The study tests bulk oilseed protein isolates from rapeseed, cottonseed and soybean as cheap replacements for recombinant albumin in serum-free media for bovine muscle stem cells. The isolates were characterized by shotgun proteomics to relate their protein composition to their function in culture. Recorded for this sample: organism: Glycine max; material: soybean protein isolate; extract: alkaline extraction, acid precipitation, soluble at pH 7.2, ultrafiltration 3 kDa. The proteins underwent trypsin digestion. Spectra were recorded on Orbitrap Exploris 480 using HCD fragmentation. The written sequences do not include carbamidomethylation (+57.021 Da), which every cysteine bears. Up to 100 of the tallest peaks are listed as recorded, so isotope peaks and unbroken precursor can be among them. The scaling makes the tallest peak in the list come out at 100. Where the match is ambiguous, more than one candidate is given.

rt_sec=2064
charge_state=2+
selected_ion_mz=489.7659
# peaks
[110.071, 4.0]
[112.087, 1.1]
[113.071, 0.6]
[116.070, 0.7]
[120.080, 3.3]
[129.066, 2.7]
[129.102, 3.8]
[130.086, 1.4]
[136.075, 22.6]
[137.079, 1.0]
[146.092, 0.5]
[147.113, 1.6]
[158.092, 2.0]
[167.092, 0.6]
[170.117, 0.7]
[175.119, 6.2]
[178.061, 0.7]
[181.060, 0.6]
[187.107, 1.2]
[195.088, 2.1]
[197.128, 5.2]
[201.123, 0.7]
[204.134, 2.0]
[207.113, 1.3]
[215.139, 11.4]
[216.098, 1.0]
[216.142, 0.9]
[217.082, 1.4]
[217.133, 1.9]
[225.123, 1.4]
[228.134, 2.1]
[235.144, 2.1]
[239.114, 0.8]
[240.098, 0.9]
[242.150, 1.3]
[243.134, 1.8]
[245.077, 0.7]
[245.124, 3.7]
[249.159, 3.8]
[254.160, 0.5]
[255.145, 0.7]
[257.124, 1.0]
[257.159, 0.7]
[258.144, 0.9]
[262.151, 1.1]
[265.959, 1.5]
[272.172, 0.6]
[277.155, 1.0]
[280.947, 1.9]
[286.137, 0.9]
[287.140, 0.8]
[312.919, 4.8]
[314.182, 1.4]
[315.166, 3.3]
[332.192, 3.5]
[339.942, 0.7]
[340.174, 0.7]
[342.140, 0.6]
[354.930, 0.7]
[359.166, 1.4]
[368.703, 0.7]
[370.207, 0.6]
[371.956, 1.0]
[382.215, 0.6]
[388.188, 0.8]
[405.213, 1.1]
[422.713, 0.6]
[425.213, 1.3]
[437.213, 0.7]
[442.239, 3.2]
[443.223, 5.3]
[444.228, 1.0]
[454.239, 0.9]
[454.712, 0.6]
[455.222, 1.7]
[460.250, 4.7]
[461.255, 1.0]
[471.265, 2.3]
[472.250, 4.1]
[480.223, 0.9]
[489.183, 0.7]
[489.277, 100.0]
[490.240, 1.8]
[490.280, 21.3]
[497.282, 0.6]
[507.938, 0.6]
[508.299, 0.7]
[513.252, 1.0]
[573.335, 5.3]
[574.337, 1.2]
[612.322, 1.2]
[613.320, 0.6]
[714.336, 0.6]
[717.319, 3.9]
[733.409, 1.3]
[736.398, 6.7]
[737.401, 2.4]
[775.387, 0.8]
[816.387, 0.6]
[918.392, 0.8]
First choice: EIYIQQGK
Confidence: 99%
Not ruled out: none
Chemical formula: C44H71N11O14
Mass error: -1.0 ppm
Share of listed intensity explained: 29%
Bonds covered: 6 of 7
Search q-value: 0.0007
Protein: Glycinin G1 (GY1, P04776)
Residues: 90-97
Organism: Glycine max
Measured neutral mass: 977.517 Da
Termini: one end was not made by the enzyme
Stretches of unproven order: E1-I2
Fragment annotation: 129.10 is y1-H2O, 130.09 is y1-NH3, 136.08 is imm(Y), 137.08 is imm(Y) isotope, 147.11 is y1, 187.11 is y2-NH3, 204.13 is y2, 215.14 is a2, 216.14 is a2 isotope, 225.12 is b2-H2O, 243.13 is b2, 314.18 is y3-H2O, 315.17 is y3-NH3, 332.19 is y3, 368.70 is y6^2, 370.21 is int. IQQ, 388.19 is b3-H2O, 405.21 is int. YIQ, 442.24 is y4-H2O, 443.22 is y4-NH3, 444.23 is y4-NH3 isotope, 460.25 is y4, 461.26 is y4 isotope, 573.34 is y5, 574.34 is y5 isotope, 736.40 is y6, 737.40 is y6 isotope